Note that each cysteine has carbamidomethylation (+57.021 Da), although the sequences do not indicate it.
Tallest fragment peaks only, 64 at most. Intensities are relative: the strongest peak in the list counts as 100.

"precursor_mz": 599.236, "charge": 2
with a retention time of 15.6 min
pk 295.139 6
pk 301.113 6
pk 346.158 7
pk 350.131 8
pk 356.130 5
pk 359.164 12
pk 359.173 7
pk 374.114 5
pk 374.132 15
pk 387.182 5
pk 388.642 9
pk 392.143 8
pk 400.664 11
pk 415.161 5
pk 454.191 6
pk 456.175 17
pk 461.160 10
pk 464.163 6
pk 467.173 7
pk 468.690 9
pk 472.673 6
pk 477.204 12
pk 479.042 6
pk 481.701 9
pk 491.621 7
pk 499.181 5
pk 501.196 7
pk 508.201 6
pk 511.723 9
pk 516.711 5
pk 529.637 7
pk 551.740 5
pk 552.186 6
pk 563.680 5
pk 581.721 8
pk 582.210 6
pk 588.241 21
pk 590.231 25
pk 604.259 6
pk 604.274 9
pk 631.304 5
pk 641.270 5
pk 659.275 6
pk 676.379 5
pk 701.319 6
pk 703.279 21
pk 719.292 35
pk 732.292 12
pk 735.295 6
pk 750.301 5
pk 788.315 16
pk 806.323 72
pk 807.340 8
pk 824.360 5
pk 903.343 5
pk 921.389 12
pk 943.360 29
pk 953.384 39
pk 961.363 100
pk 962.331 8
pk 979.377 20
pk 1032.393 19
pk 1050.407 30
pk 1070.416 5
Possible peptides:
#1 EDFSDRNDAE (confidence 0.99)
Modified residues: none; Molecular formula: C47H68N14O23; Theoretical neutral mass: 1196.4582 Da; Intensity explained: 56%; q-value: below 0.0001; Protein match: Succinate dehydrogenase flavoprotein subunit (CCNA_03642, A0A0H3CCQ9); Position in protein: 544-553; Organism: Caulobacter vibrioides; Measured neutral mass: 1196.457 Da
Identified fragments: 961.363 [b8-H2O+] | 806.323 [y7+] | 953.384 [y8+] | 719.292 [y6+] | 1050.407 [b9+] | 590.231 [p-H2O++] | 979.377 [b8+] | 1032.393 [b9-H2O+] | 788.315 [y7-H2O+] | 374.132 [b3-H2O+] | 477.204 [y8++] | 359.164 [internal SDR] | 732.292 [b6-H2O+] | 461.160 [b4-H2O+] | 468.690 [y8-NH3++] | 350.131 [internal DFS] | 392.143 [b3+] | 301.113 [internal NDA] | 750.301 [b6+]

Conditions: Sample origin: Caulobacter vibrioides NA1000. Conditions of this sample: strain: NA1000; medium: PYE. Cleavage enzyme: trypsin. Run on timsTOF Pro.